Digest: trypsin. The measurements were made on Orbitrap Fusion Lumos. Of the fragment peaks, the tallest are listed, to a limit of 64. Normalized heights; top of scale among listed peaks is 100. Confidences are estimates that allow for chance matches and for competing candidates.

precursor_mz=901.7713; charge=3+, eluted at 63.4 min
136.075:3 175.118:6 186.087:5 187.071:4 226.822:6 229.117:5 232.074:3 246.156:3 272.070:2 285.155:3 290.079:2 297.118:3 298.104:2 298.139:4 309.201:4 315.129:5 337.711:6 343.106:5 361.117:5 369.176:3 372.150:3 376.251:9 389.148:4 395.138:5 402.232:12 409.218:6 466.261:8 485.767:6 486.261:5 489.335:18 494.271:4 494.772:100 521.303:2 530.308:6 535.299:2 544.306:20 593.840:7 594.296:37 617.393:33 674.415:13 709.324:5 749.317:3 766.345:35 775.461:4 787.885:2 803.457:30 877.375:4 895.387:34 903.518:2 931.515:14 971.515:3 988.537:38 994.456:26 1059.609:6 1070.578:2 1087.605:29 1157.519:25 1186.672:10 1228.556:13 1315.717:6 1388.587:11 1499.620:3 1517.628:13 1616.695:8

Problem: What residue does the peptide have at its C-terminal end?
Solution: R, arginine.

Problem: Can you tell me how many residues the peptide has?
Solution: Length: 22 residues.

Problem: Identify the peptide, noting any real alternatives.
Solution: [+304.2071]-ALQGEQGVVEC[+57.0215]AYVEGDGQYAR
Conf.: near certain
Not ruled out: none close

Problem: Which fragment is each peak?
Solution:
ion	m/z
imm. Y	136.075
y1	175.118
int QG	186.087
int GE	187.071
int VE	229.117
int C[+57.0215]A	232.074
y2	246.156
int EC[+57.0215]-H2O	272.070
int QGV	285.155
int EC[+57.0215]	290.079
int QGE-H2O	297.118
int QGE	315.129
int EC[+57.0215]A-H2O	343.106
int EC[+57.0215]A	361.117
int GEQG	372.150
b1	376.251
int VEC[+57.0215]	389.148
int C[+57.0215]AY	395.138
y3	409.218
b2	489.335
y5	594.296
b3	617.393
b4	674.415
y6	709.324
y7-NH3	749.317
y7	766.345
a5	775.461
b5	803.457
y8-H2O	877.375
y8	895.387
a6	903.518
b6	931.515
b7-NH3	971.515
b7	988.537
y9	994.456
a8	1059.609
b8-NH3	1070.578
b8	1087.605
y10	1157.519
b9	1186.672
y11	1228.556
b10	1315.717
y12	1388.587
y13-H2O	1499.620
y13	1517.628
y14	1616.695